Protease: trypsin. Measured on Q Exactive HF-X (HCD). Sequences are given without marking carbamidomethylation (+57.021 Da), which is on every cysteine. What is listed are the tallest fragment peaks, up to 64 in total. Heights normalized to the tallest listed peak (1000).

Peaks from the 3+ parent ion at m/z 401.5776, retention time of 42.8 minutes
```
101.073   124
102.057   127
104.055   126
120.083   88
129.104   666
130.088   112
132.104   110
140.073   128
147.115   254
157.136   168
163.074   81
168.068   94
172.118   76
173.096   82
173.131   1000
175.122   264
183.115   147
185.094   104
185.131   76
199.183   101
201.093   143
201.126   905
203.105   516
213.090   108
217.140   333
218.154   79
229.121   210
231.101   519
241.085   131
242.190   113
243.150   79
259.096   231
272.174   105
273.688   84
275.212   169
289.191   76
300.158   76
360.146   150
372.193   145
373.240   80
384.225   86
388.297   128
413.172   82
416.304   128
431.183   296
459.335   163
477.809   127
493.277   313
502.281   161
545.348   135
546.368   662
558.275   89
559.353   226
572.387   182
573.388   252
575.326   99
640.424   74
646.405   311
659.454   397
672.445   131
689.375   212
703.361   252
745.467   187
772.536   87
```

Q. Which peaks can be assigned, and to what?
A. 147.12 y1+ | 275.21 y2+ | 388.30 y3+ | 459.34 y4+ | 546.37 y5+ | 273.69 y5++ | 659.45 y6+ | 772.54 y7+ | 231.10 b2+ | 360.15 b3+ | 431.18 b4+ | 129.10 y1-H2O+ | 130.09 y1-NH3+ | 477.81 y9-H2O++ | 213.09 b2-H2O+ | 413.17 b4-H2O+ | 203.11 a2+ | 102.06 Imm-E

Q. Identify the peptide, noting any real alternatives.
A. TEEAILSALKK
Reliability: confident, 99%

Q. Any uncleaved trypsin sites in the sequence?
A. The missed-cleavage count is 1, with no cut after K10.